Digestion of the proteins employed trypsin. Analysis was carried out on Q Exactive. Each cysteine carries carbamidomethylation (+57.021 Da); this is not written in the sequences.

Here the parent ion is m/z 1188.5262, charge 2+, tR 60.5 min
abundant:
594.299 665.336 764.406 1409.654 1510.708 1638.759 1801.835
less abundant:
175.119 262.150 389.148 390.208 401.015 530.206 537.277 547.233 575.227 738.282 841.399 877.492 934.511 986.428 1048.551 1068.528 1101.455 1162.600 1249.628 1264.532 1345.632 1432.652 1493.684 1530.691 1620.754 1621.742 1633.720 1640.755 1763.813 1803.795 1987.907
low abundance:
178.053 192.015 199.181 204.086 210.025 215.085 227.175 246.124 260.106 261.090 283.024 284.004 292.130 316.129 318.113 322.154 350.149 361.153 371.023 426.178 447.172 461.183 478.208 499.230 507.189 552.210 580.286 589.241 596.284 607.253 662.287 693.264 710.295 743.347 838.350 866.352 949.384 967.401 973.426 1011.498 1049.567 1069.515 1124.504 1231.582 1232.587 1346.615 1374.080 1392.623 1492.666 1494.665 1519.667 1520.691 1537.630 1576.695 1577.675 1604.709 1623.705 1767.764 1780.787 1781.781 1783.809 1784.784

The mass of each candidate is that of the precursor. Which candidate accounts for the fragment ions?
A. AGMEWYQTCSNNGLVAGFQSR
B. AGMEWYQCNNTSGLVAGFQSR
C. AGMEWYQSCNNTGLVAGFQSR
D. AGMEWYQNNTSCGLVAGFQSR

A

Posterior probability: 99%
Matched peaks:
| m/z | ion |
|---|---|
| 175.119 | y1+ |
| 260.106 | b3+ |
| 261.090 | ME internal |
| 262.150 | y2+ |
| 292.130 | YQ internal |
| 316.129 | EW internal |
| 318.113 | GME internal |
| 322.154 | WY-CO internal |
| 350.149 | WY internal |
| 361.153 | a4+ |
| 389.148 | b4+ |
| 390.208 | y3+ |
| 447.172 | MEW internal |
| 478.208 | WYQ internal |
| 537.277 | y4+ |
| 547.233 | a5+ |
| 575.227 | b5+ |
| 594.299 | y5+ |
| 607.253 | EWYQ internal |
| 665.336 | y6+ |
| 710.295 | a6+ |
| 738.282 | b6+ |
| 764.406 | y7+ |
| 838.350 | a7+ |
| 866.352 | b7+ |
| 877.492 | y8+ |
| 934.511 | y9+ |
| 949.384 | b8-H2O+ |
| 967.401 | b8+ |
| 1048.551 | y10+ |
| 1124.504 | y19++ |
| 1162.600 | y11+ |
| 1232.587 | y12-NH3+ |
| 1249.628 | y12+ |
| 1392.623 | y13-NH3+ |
| 1409.654 | y13+ |
| 1493.684 | y14-NH3+ |
| 1510.708 | y14+ |
| 1620.754 | y15-H2O+ |
| 1621.742 | y15-NH3+ |
| 1638.759 | y15+ |
| 1783.809 | y16-H2O+ |
| 1784.784 | y16-NH3+ |
| 1801.835 | y16+ |
| 1987.907 | y17+ |